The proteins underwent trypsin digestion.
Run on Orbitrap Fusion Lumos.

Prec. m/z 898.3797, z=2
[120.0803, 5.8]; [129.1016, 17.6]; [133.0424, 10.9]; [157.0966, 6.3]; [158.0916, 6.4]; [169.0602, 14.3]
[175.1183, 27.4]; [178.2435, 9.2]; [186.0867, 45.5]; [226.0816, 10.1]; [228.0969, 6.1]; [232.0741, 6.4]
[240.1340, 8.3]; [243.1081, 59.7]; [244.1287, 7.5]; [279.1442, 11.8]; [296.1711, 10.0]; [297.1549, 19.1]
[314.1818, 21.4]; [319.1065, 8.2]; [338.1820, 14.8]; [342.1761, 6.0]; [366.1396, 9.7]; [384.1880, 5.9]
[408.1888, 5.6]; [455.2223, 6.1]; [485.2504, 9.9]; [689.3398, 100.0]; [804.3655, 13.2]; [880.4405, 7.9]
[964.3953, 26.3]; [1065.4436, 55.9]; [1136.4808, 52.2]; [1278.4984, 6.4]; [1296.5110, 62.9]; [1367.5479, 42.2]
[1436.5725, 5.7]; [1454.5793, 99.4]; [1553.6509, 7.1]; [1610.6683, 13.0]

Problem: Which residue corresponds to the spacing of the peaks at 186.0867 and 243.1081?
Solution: Subtraction gives 57.0214, which matches the residue mass of glycine (G) (57.0215).

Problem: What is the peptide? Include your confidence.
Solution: GQGVSAC(+57.02)ATC(+57.02)DGFFYR
How sure: 0.99

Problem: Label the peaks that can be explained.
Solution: y5 (689.34) | y12 (1454.58) | y10 (1296.51) | b3 (243.11) | y8 (1065.44) | y9 (1136.48) | b2 (186.09) | y11 (1367.55) | y1 (175.12) | y7 (964.40) | a4 (314.18) | internal GV-CO (129.10) | y2 (338.18) | b2-NH3 (169.06) | y6 (804.37) | y14 (1610.67) | immonium C(cam) (133.04) | b3-NH3 (226.08) | y3 (485.25) | internal SAC(+57.02) (319.11) | internal GVS (244.13) | y13 (1553.65) | y10-H2O (1278.50) | a2 (158.09) | internal AC(+57.02) (232.07) | internal GV (157.10) | b4 (342.18) | immonium F (120.08) | y12-H2O (1436.57)